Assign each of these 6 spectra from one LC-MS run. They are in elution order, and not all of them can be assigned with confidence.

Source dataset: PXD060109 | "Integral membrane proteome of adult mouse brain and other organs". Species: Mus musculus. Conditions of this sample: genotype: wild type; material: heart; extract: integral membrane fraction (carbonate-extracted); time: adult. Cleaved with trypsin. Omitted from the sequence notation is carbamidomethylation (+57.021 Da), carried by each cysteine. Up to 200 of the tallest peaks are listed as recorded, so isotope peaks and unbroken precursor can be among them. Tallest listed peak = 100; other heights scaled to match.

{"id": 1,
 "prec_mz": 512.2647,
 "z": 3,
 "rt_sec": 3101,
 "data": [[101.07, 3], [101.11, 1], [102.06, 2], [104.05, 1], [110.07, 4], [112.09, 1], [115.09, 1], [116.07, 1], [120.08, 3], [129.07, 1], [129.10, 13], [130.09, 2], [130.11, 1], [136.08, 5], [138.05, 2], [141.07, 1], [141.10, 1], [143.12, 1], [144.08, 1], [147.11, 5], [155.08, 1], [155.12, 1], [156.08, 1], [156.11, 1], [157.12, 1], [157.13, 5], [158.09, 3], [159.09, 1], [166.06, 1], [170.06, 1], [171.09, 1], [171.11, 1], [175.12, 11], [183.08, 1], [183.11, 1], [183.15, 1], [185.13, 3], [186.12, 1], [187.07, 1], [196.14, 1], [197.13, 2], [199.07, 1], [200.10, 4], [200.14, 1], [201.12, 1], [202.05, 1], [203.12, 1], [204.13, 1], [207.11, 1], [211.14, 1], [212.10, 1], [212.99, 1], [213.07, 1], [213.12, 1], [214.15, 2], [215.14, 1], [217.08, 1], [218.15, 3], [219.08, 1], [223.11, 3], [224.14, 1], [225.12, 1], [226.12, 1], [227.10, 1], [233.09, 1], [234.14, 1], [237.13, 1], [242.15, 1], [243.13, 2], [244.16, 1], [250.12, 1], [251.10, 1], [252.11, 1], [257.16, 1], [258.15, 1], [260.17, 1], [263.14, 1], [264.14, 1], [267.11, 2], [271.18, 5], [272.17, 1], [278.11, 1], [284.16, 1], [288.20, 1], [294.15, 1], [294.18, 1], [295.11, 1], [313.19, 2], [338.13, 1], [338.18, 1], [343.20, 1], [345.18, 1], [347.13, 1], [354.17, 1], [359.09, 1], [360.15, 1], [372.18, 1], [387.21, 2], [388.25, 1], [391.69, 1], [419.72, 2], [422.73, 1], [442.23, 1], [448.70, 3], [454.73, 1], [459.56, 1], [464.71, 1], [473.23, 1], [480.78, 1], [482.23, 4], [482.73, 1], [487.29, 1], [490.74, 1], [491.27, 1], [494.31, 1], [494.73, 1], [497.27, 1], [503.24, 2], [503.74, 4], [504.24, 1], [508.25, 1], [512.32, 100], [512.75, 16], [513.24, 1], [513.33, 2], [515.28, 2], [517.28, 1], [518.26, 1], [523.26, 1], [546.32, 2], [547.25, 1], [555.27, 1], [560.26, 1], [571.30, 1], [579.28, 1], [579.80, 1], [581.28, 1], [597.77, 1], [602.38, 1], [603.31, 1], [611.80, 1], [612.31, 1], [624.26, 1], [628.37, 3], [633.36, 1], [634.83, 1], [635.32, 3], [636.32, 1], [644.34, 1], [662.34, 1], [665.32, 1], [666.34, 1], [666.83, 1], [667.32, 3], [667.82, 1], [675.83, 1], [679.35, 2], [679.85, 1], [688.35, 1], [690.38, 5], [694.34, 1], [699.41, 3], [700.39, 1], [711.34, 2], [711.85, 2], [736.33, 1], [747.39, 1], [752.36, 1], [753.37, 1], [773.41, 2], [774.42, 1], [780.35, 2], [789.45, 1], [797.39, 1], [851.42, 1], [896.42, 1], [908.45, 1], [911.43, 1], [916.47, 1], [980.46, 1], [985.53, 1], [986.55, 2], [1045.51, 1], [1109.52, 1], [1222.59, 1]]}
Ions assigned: y1 147.11, y2 294.15, y5 624.26, y6 752.36, y7 851.42, y8 980.46, y8²⁺ 490.74, y9 1109.52, y9²⁺ 555.27, y10 1222.59, y10²⁺ 611.80, y11²⁺ 675.83, y12²⁺ 711.34, b2 185.13, b3 313.19, y1-H2O 129.10, y1-NH3 130.09, y5-CH4SO 560.26, y8-CH4SO 916.47, y8-NH3²⁺ 482.23, y9-CH4SO 1045.51, y9-CH4SO²⁺ 523.26, y10-CH4SO²⁺ 579.80, y11-H2O²⁺ 666.83, y12-CH4SO²⁺ 679.35, b6-H2O 666.34, b6-NH3 667.32, a2 157.13, imm Q 101.07, imm K 101.11, imm E 102.06, imm M 104.05, y1-H2O 13C 130.11, y10²⁺ 13C 612.31, y12-CH4SO²⁺ 13C 679.85, y12²⁺ 13C 711.85
Best match: IAQLEEVKQS[+27.9949]SM[+15.9949]K - 0.45 or IAQLEEVKQSS[+27.9949]M[+15.9949]K - 0.45
These differ only in where the modification sits.

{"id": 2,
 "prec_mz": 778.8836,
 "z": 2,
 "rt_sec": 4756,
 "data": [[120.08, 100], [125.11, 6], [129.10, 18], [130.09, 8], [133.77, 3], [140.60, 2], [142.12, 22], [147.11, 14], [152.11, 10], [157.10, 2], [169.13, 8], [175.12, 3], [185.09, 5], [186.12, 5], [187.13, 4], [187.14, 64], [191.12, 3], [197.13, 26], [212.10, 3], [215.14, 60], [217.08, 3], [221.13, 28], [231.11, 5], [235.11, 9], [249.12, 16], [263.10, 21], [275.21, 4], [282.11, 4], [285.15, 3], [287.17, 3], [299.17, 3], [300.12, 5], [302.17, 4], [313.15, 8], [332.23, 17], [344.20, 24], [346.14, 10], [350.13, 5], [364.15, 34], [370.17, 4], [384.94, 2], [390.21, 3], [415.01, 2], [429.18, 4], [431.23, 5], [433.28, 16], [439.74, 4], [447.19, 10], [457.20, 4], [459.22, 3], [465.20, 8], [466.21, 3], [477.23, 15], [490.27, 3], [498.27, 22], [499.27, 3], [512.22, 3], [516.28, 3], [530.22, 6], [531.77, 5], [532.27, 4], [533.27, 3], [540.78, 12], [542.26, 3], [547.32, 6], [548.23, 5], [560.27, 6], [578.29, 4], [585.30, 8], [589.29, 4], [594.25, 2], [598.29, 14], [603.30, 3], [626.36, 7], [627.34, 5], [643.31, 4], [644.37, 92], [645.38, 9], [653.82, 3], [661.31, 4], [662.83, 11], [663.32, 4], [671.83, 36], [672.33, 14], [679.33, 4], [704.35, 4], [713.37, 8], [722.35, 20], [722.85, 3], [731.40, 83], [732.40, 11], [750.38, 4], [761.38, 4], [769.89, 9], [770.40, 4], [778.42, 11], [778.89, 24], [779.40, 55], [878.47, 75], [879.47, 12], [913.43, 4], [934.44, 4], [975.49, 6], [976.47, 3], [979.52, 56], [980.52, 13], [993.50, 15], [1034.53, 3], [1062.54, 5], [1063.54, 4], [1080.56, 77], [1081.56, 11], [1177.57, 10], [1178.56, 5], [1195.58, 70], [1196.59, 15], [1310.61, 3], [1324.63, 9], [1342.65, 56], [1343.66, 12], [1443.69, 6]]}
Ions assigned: y1 147.11, y2 275.21, y3 332.23, y4 433.28, y5 547.32, y6 644.37, y7 731.40, y8 878.47, y8²⁺ 439.74, y9 993.50, y11²⁺ 598.29, y12²⁺ 671.83, y13 1443.69, y13²⁺ 722.35, b2 215.14, b4 477.23, y1-H2O 129.10, y1-NH3 130.09, y6-H2O 626.36, y6-NH3 627.34, y8-NH3²⁺ 431.23, y9-H2O 975.49, y9-NH3 976.47, y12-H2O 1324.63, b2-H2O 197.13, b3-H2O 344.20, b4-H2O 459.22, a2 187.14, p-H2O²⁺ 769.89, internal SP-CO 157.10, internal SP 185.09, internal GK 186.12, internal PN 212.10, internal TF-CO 221.13, internal TF-H2O 231.11, internal FS 235.11, internal TF 249.12, internal FD 263.10, internal TGK 287.17, internal PNT 313.15, internal TFD-H2O 346.14, internal TFD 364.15, internal PNTG 370.17, internal S[+27.9949]FSP 447.19, internal PNTGK 498.27, imm F 120.08, y6 13C 645.38, y12²⁺ 13C 672.33, y13²⁺ 13C 722.85, y8 13C 879.47
Best match: LTFDSS[+27.9949]FSPNTGKK - 0.90

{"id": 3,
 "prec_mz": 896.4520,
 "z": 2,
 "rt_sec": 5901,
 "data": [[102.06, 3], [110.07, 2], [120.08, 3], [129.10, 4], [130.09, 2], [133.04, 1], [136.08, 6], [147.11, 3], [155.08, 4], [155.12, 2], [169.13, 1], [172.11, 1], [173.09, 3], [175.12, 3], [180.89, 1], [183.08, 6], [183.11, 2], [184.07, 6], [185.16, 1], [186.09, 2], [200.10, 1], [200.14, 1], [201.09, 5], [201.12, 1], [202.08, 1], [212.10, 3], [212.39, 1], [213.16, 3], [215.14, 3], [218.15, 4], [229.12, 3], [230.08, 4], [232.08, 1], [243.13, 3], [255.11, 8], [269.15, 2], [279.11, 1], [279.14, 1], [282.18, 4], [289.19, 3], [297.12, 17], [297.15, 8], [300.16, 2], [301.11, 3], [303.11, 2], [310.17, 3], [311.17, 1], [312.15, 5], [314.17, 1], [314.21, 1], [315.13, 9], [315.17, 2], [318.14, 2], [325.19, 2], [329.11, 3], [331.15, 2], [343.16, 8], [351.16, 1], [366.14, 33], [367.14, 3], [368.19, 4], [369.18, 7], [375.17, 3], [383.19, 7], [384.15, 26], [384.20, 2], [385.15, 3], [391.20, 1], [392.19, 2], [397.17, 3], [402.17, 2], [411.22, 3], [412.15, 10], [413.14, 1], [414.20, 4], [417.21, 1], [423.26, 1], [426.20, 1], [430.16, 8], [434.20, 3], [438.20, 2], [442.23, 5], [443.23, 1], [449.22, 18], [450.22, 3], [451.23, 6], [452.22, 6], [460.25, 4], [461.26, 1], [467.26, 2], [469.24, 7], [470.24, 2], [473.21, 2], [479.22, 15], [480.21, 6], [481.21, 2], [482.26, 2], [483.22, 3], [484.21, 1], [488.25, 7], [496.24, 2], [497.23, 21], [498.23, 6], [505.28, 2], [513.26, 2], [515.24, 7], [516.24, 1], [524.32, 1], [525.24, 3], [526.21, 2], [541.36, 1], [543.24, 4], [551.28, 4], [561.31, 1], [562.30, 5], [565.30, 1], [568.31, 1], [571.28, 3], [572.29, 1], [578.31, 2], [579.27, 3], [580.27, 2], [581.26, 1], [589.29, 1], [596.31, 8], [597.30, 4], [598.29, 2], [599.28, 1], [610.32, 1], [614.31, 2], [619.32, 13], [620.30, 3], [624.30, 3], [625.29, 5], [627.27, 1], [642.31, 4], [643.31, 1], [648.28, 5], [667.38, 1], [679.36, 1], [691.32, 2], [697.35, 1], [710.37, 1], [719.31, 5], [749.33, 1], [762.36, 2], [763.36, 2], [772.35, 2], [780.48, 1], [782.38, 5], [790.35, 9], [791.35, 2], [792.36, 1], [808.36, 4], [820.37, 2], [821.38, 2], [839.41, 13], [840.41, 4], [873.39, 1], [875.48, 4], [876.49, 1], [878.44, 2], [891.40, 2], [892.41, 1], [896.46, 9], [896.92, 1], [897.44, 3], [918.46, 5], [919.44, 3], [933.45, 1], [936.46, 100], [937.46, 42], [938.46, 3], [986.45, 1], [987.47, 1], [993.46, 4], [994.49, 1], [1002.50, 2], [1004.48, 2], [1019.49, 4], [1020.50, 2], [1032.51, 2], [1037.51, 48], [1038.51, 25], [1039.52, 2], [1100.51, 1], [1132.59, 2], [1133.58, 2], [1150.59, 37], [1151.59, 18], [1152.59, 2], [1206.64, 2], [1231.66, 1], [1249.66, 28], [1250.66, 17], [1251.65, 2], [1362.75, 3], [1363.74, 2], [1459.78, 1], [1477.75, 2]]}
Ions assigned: y1 147.11, y2 218.15, y3 289.19, y4 449.22, y5 562.30, y6 619.32, y7 782.38, y8 839.41, y9 936.46, y10 1037.51, y11 1150.59, y12 1249.66, y13 1362.75, b2 201.09, b3 315.13, b4 430.16, b5 543.24, b6 642.31, y1-H2O 129.10, y1-NH3 130.09, y2-H2O 200.14, y2-NH3 201.12, y9-NH3 919.44, y10-H2O 1019.49, y11-H2O 1132.59, y12-H2O 1231.66, b2-H2O 183.08, b3-H2O 297.12, b4-H2O 412.15, b5-NH3 526.21, b6-H2O 624.30, a1 102.06, a2 173.09, a5 515.24, a6 614.31, internal PG 155.08, internal IV-CO 185.16, internal AN 186.09, internal NS[+27.9949]-CO 202.08, internal IV 213.16, internal IT 215.14, internal S[+27.9949]I 229.12, internal NS[+27.9949] 230.08, internal CA 232.08, internal ANS[+27.9949] 301.11, internal CAA 303.11, internal VIT 314.21, internal PGY 318.14, internal GLC 331.15, internal NS[+27.9949]I 343.16, internal PGYG 375.17, internal GYGL 391.20, internal ANS[+27.9949]I 414.20, internal NS[+27.9949]IV 442.23, internal PGYGL 488.25, internal PGYGLC 648.28, imm C(cam) 133.04, imm Y 136.08, internal NS[+27.9949]IV 13C 443.23, y4 13C 450.22, a5 13C 516.24, b6 13C 643.31, y8 13C 840.41, y9 13C 937.46, y10-H2O 13C 1020.50, y10 13C 1038.51, y10 13C2 1039.52, y11 13C 1151.59, y11 13C2 1152.59, y12 13C 1250.66
Best match: EANS[+27.9949]IVITPGYGLCAAK - 0.90

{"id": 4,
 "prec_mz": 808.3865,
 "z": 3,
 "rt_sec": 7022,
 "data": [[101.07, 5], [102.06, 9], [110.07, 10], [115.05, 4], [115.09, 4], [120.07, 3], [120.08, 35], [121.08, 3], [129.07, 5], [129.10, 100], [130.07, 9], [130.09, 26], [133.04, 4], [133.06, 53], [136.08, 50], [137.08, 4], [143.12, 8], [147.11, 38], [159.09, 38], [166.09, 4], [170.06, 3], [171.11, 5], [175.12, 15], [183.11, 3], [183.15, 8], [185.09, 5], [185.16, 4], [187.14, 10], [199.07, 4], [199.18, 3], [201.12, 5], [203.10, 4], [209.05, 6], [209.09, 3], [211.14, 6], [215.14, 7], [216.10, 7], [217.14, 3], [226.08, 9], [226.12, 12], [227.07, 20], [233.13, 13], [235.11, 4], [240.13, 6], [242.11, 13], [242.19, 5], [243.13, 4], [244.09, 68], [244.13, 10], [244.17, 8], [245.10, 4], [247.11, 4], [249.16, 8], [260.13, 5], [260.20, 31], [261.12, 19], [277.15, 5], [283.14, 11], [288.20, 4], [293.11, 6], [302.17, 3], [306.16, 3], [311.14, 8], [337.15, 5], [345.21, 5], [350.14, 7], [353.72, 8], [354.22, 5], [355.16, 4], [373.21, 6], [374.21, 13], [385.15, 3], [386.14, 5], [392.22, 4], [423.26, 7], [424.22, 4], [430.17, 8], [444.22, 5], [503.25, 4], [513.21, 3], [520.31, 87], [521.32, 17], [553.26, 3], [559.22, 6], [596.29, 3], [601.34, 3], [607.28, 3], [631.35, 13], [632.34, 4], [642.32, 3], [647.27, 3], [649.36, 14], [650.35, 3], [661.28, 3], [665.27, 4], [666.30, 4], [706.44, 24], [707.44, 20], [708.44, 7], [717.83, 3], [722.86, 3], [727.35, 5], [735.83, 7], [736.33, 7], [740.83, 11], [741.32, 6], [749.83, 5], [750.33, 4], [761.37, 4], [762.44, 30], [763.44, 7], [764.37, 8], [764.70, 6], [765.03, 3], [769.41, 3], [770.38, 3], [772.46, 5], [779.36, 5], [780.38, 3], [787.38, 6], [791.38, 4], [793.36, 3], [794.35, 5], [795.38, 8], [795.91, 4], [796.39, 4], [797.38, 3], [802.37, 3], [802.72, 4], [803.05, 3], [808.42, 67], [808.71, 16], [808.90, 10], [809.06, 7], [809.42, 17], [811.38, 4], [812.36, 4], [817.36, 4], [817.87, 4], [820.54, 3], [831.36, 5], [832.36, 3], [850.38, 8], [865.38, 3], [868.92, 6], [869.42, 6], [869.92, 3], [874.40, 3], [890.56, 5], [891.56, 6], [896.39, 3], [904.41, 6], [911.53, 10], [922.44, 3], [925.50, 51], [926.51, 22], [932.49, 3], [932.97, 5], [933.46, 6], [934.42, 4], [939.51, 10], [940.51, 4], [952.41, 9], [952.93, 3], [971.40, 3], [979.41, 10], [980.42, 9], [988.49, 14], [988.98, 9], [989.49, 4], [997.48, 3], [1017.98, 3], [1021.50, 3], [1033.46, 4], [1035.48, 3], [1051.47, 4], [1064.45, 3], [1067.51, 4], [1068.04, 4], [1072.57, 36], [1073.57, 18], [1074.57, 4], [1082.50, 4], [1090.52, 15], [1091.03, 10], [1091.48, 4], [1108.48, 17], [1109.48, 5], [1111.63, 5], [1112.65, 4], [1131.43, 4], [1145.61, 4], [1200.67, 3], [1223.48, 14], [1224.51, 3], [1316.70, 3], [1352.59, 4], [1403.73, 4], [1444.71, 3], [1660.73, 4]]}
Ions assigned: y1 147.11, y2 260.20, y3 423.26, y4 520.31, y5 649.36, y6 762.44, y7 925.50, y8 1072.57, y9 1200.67, y11 1444.71, y11²⁺ 722.86, y12²⁺ 787.38, y13²⁺ 868.92, y14²⁺ 932.97, y15²⁺ 997.48, y16²⁺ 1090.52, b2 244.09, b3 430.17, b4 559.22, b6 850.38, b7 979.41, b9 1223.48, b11²⁺ 749.83, b12²⁺ 831.36, b14²⁺ 952.41, b16²⁺ 1082.50, y1-H2O 129.10, y1-NH3 130.09, y2-H2O 242.19, y5-H2O 631.35, y6-NH3²⁺ 373.21, y15-H2O²⁺ 988.49, b2-H2O 226.08, b2-NH3 227.07, b11-H2O²⁺ 740.83, a2 216.10, p-H2O³⁺ 802.37, p-NH3³⁺ 802.72, internal LE-CO 215.14, internal PY-CO 233.13, internal LE 243.13, internal DK 244.13, internal YL-CO 249.16, internal PY 261.12, internal YL 277.15, internal FY-CO 283.14, internal YE 293.11, internal FY 311.14, internal PYL 374.21, internal FYL 424.22, internal WT[+27.9949]K 444.22, internal YLEP 503.25, internal WT[+27.9949]KY 607.28, imm Q 101.07, imm E 102.06, imm F 120.08, imm Y 136.08, imm W 159.09, imm F 13C 121.08, imm Y 13C 137.08, b2 13C 245.10, y4 13C 521.32, b11-H2O²⁺ 13C 741.32, b11²⁺ 13C 750.33, p-NH3³⁺ 13C 803.05, y13²⁺ 13C 869.42, y13²⁺ 13C2 869.92, y7 13C 926.51, y14²⁺ 13C 933.46, b7 13C 980.42, y15-H2O²⁺ 13C 988.98, y15-H2O²⁺ 13C2 989.49, y8 13C 1073.57, y8 13C2 1074.57, y16²⁺ 13C 1091.03
Best match: DQWT[+27.9949]KYEEDKFYLEPYLK - 0.90

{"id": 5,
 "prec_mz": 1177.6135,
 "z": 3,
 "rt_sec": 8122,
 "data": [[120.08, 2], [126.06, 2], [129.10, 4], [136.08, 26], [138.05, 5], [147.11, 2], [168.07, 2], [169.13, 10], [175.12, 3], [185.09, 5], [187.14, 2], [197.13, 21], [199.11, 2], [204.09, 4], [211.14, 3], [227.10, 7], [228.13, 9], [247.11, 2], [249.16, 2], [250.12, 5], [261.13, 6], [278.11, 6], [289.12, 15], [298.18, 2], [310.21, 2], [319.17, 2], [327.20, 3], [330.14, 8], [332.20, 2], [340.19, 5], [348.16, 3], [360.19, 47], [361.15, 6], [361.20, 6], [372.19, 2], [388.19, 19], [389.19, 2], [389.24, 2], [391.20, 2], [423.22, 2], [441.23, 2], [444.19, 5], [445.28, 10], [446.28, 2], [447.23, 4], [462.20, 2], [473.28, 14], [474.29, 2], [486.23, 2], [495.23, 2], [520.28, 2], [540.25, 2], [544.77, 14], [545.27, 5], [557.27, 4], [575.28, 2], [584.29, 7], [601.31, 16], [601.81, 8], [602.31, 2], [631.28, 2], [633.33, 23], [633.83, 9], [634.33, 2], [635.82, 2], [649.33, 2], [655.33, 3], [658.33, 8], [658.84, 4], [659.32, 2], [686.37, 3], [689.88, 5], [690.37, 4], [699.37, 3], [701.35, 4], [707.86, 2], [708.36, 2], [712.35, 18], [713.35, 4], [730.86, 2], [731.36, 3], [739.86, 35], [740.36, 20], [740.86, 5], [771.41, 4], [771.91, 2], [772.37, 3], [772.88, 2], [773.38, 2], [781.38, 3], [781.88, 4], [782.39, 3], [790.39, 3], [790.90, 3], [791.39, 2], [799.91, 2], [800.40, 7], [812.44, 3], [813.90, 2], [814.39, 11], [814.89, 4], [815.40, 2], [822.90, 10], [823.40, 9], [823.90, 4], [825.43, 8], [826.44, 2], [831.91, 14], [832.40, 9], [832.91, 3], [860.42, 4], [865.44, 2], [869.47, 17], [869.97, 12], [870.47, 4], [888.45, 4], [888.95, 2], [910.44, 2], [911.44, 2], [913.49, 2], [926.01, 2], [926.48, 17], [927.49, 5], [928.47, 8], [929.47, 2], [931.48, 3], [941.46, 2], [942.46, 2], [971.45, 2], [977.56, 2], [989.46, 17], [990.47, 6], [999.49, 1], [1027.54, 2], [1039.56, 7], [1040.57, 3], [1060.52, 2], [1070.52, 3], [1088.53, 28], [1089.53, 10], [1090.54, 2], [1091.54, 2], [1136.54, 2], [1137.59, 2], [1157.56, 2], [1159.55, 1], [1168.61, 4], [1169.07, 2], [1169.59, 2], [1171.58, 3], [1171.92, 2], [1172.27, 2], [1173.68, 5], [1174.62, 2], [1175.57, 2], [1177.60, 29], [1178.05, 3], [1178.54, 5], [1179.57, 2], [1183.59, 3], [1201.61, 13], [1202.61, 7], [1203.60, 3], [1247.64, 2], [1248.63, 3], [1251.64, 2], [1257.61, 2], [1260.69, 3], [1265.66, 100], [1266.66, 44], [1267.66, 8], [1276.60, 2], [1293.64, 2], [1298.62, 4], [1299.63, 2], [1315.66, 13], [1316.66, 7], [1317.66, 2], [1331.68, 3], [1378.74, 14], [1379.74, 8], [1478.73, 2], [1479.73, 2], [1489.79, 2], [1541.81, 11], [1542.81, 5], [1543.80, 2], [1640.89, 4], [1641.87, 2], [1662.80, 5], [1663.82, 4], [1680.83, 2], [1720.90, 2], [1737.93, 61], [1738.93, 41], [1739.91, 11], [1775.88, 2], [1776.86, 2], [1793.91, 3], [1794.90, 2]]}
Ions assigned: y1 175.12, y3 319.17, y4 447.23, y5 584.29, y6 655.33, y7 712.35, y8 825.43, y9 926.48, y10 1039.56, y10²⁺ 520.28, y11 1168.61, y12 1265.66, y12²⁺ 633.33, y13 1378.74, y13²⁺ 689.88, y14 1541.81, y14²⁺ 771.41, y15 1640.89, y16 1737.93, y16²⁺ 869.47, y17²⁺ 926.01, b2 289.12, b3 388.19, b5 631.28, b7 860.42, b8 989.46, b8²⁺ 495.23, b9 1088.53, b9²⁺ 544.77, b10 1201.61, b10²⁺ 601.31, b11 1315.66, b11²⁺ 658.33, b12 1478.73, b12²⁺ 739.86, b13²⁺ 790.39, b14 1680.83, b15 1793.91, y12-H2O 1247.64, y12-NH3 1248.63, y16-NH3 1720.90, b8-H2O 971.45, b8-H2O²⁺ 486.23, b9-H2O 1070.52, b10-H2O 1183.59, b11-NH3 1298.62, b11-H2O²⁺ 649.33, b12-H2O²⁺ 730.86, b13-H2O²⁺ 781.38, b13-NH3²⁺ 781.88, b14-H2O 1662.80, b14-H2O²⁺ 831.91, b15-H2O 1775.88, b15-NH3 1776.86, b15-H2O²⁺ 888.45, a2 261.13, a3 360.19, internal PV-CO 169.13, internal PV 197.13, internal PE-CO 199.11, internal IP 211.14, internal PE 227.10, internal VQ 228.13, internal NY-CO 250.12, internal NY 278.11, internal IPV 310.21, internal VLN 327.20, internal LPE 340.19, internal QDK 372.19, internal LNY 391.20, internal PEIT 441.23, internal IPVY 473.28, internal PVYLPE 699.37, imm Y 136.08, a3 13C 361.20, b3 13C 389.19, b9²⁺ 13C 545.27, b10²⁺ 13C 601.81, b10²⁺ 13C2 602.31, y12²⁺ 13C 633.83, y12²⁺ 13C2 634.33, b11²⁺ 13C 658.84, y7 13C 713.35, b12-H2O²⁺ 13C 731.36, b12²⁺ 13C 740.36, b12²⁺ 13C2 740.86, y14²⁺ 13C 771.91, b13²⁺ 13C 790.90, b13²⁺ 13C2 791.39, y8 13C 826.44, b14-H2O²⁺ 13C 832.40, b14-H2O²⁺ 13C2 832.91, y16²⁺ 13C 869.97, y16²⁺ 13C2 870.47, b15-H2O²⁺ 13C 888.95, y9 13C 927.49, b8 13C 990.47, y10 13C 1040.57, b9 13C 1089.53, b9 13C2 1090.54, b9 13C3 1091.54, b10 13C 1202.61, y12 13C 1266.66, y12 13C2 1267.66, b11-NH3 13C 1299.63, b11 13C 1316.66, b11 13C2 1317.66, y13 13C 1379.74, b12 13C 1479.73, y14 13C 1542.81, y14 13C2 1543.80, y16 13C 1738.93, b15 13C 1794.90
Best match: [+27.9949]-M[+15.9949]LVQDKTEVLNYTTIPVYLPEITIGAHQGSR - 0.35 or M[+15.9949]LVQDKT[+27.9949]EVLNYTTIPVYLPEITIGAHQGSR - 0.30 or other - 0.35
These differ only in where the modification sits.

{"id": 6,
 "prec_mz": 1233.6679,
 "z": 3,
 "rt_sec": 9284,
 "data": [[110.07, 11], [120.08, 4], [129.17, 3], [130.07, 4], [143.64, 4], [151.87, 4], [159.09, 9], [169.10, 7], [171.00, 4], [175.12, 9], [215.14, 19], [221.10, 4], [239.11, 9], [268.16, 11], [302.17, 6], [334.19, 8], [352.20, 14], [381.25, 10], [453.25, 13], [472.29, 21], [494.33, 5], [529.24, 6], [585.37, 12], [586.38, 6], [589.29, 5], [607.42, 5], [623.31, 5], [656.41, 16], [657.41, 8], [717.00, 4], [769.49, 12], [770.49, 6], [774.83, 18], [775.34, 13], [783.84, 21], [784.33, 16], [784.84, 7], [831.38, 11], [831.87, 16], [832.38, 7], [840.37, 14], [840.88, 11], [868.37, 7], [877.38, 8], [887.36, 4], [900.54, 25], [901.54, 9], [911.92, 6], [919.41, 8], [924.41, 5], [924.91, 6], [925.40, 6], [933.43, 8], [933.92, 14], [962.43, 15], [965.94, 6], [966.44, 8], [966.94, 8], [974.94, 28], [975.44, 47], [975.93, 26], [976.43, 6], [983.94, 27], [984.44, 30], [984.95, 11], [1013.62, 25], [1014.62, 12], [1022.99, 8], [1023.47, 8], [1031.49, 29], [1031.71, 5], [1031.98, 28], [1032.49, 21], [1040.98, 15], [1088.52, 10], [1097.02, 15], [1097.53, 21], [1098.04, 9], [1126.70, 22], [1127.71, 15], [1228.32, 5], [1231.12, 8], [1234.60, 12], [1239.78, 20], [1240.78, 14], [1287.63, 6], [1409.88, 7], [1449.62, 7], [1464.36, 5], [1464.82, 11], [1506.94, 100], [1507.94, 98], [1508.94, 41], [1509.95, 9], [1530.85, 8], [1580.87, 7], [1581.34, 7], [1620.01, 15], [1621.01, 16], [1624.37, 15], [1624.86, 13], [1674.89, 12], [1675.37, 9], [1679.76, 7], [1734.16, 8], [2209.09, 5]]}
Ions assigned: y1 175.12, y4 472.29, y5 585.37, y6 656.41, y7 769.49, y8 900.54, y9 1013.62, y10 1126.70, y11 1239.78, y13 1409.88, y14 1506.94, y15 1620.01, b2 215.14, b3 352.20, b4 453.25, b14²⁺ 783.84, b15 1679.76, b15²⁺ 840.37, b16²⁺ 933.43, b17²⁺ 983.94, b19²⁺ 1097.02, b3-H2O 334.19, b6-H2O 623.31, b14-H2O²⁺ 774.83, b15-H2O²⁺ 831.38, b15-NH3²⁺ 831.87, b16-H2O²⁺ 924.41, b17-H2O²⁺ 974.94, b17-NH3²⁺ 975.44, b18-H2O²⁺ 1031.49, b19-NH3²⁺ 1088.52, internal PA 169.10, internal TH 239.11, internal PAV 268.16, internal LPAV 381.25, internal PAVIL 494.33, internal PAVILI 607.42, imm H 110.07, imm W 159.09, y6 13C 657.41, y7 13C 770.49, b14-H2O²⁺ 13C 775.34, b15-NH3²⁺ 13C 832.38, b15²⁺ 13C 840.88, y8 13C 901.54, b16²⁺ 13C 933.92, b17-NH3²⁺ 13C 975.93, b17-NH3²⁺ 13C2 976.43, b17²⁺ 13C 984.44, b17²⁺ 13C2 984.95, y9 13C 1014.62, b18-H2O²⁺ 13C 1031.98, b19²⁺ 13C 1097.53, b19²⁺ 13C2 1098.04, y10 13C 1127.71, y11 13C 1240.78, y14 13C 1507.94, y14 13C2 1508.94, y14 13C3 1509.95, y15 13C 1621.01
Best match: LTHTSTMDAQEVETIWTILPAVILIMIALPSLR plus a sodium ion in place of a proton (+21.982 Da), site not determined - 0.90